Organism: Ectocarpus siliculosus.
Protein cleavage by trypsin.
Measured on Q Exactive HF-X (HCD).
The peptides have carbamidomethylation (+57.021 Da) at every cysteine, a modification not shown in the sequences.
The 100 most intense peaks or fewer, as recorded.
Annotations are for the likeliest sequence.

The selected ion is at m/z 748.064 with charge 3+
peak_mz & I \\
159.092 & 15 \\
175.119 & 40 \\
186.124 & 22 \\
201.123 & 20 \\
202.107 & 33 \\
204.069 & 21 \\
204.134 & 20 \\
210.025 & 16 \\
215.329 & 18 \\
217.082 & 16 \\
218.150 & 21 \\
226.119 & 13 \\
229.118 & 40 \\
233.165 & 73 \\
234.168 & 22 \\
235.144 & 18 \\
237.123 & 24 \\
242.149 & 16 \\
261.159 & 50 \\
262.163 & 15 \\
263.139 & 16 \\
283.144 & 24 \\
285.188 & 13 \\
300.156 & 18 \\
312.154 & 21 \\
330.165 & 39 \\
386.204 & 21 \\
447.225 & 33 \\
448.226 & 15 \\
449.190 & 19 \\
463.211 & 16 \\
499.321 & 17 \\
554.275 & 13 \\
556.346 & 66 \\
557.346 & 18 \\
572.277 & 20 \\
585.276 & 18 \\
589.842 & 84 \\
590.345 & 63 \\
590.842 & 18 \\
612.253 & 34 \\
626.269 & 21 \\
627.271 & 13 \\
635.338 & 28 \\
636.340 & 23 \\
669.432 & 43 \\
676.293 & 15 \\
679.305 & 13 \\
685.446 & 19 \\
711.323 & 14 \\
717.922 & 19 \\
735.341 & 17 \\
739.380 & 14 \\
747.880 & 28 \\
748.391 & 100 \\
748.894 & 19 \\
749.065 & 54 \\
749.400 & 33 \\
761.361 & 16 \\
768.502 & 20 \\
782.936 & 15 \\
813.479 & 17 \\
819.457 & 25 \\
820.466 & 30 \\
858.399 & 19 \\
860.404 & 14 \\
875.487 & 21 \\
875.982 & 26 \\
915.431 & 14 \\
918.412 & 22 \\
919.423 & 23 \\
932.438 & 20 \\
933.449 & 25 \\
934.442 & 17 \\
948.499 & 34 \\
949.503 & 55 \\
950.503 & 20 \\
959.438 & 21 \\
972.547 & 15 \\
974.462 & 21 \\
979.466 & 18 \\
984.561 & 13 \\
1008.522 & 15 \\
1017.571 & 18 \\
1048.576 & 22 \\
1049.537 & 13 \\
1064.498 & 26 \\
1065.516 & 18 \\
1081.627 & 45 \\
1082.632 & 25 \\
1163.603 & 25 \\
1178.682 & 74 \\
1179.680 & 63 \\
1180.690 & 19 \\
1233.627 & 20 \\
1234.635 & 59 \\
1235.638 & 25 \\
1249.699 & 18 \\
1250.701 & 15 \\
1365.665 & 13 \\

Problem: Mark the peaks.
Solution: 218.15: y2+; 499.32: y5+; 556.35: y6+; 669.43: y7+; 768.50: y8+; 984.56: y10+; 1081.63: y11+; 1178.68: y12+; 589.84: y12++; 1249.70: y13+; 717.92: y15++; 875.49: y17++; 229.12: b2+; 330.17: b3+; 679.31: b5+; 1064.50: b9+; 948.50: y18-NH3++; 312.15: b3-H2O+; 572.28: b10-H2O++; 201.12: a2+; 226.12: GPA internal; 386.20: EGKA internal; 159.09: imm W; 557.35: y6+ 13C; 590.35: y12++ 13C; 590.84: y12++ 13C2; 875.98: y17++ 13C; 1082.63: y11+ 13C; 1179.68: y12+ 13C; 1180.69: y12+ 13C2; 1250.70: y13+ 13C

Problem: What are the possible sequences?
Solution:
1) LDTYWEGKAPPSEVLGPALAK, probability 0.99

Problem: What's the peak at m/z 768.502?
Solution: m/z 768.502 is y8+: the last 8 residues (VLGPALAK), charge 1+.

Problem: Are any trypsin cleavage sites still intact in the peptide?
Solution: 1 altogether: after K8.

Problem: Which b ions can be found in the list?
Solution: b2, b3, b5 and b9.

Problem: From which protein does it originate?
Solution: Uncharacterized protein (Esi_0121_0043, D8LDP4), residues 48 to 68.